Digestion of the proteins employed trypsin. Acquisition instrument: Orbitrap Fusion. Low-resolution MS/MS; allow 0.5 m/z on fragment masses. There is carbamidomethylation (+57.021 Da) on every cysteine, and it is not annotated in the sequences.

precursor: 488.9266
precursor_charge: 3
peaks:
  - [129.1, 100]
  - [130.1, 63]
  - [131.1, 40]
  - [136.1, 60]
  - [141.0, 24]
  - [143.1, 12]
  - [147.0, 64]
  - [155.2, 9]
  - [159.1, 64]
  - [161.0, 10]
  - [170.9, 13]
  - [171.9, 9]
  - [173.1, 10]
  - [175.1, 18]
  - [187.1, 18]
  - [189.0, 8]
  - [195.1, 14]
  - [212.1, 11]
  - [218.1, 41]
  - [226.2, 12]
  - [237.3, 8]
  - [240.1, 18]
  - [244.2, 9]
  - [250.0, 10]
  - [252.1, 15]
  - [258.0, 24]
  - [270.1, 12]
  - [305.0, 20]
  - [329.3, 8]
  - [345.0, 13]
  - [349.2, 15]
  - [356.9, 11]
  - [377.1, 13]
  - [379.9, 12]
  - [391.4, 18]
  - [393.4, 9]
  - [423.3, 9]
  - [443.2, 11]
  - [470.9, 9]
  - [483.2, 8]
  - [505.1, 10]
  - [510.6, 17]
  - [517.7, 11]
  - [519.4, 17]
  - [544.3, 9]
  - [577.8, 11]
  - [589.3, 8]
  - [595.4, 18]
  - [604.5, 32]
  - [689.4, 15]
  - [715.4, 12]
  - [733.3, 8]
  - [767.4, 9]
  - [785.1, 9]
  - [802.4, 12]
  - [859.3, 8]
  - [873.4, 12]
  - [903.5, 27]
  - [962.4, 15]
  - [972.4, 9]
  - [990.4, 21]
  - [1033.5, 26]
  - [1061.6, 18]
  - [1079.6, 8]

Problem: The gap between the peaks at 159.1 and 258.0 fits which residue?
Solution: The gap amounts to 98.9; the matching residue is valine (V) at residue mass 99.1.

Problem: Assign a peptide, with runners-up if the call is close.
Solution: GTVSTSSRPVSTSAK [99%]

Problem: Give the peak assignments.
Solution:
* 129.1 = y1-H2O
* 141.0 = b2-H2O
* 147.0 = y1
* 159.1 = b2
* 218.1 = y2
* 240.1 = b3-H2O
* 258.0 = b3
* 305.0 = y3
* 345.0 = b4 or y7^2
* 423.3 = y8^2
* 483.2 = parent-H2O^3
* 510.6 = y10^2
* 604.5 = y12^2
* 689.4 = y7
* 873.4 = b9
* 972.4 = b10

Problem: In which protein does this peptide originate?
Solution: RCR-type E3 ubiquitin transferase (Mycbp2, A0A8I6A2N3), residues 2908 to 2922.

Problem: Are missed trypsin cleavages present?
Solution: No missed sites.